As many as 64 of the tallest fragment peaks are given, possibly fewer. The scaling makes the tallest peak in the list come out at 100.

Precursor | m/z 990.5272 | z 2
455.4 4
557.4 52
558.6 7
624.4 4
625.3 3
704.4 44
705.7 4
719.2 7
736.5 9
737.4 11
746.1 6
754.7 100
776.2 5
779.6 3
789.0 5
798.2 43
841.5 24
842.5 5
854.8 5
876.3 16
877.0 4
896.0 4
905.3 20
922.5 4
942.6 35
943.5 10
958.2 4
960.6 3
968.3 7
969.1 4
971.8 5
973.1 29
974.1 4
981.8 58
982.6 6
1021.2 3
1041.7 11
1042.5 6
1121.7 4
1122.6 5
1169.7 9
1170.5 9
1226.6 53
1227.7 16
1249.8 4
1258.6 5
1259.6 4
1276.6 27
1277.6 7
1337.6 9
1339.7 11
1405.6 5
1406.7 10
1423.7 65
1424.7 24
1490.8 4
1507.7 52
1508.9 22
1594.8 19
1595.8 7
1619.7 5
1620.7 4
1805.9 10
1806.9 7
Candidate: GNTLSPALGQVTHFPVWR, near certain
Molecular formula: C91H138N26O24
Error: +1.1 ppm
Share of listed intensity explained: 84%
Bond coverage: 12 of 17
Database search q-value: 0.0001
Measured neutral mass: 1979.040 Da
Fragment annotation: y4 at 557.4; y5 at 704.4; y6 at 841.5; y7 at 942.6; y8 at 1041.7; y9 at 1169.7; y10 at 1226.6; y11 at 1339.7; y13 at 1507.7; y13^2 at 754.7; y14 at 1594.8; y14^2 at 798.2; y16^2 at 905.3; b13 at 1276.6; b14 at 1423.7; b17 at 1805.9; y13-NH3 at 1490.8; y14-H2O^2 at 789.0; y16-H2O^2 at 896.0; b7-NH3 at 624.4; b8-H2O at 736.5; b8-NH3 at 737.4; b10-NH3 at 922.5; b12-H2O at 1121.7; b12-NH3 at 1122.6; b13-H2O at 1258.6; b14-H2O at 1405.6; b14-NH3 at 1406.7; parent-H2O^2 at 981.8; y4+i at 558.6; y6+i at 842.5; y7+i at 943.5; y8+i at 1042.5; y10+i at 1227.7; b13+i at 1277.6; b14+i at 1424.7; y13+i at 1508.9; y14+i at 1595.8; b17+i at 1806.9

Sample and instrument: Species in the dataset: Bathymodiolus thermophilus and Bathymodiolus azoricus. The sample: material: gill tissue. Protein digestion was performed with trypsin. Expect fragment mass errors of up to 0.5 m/z.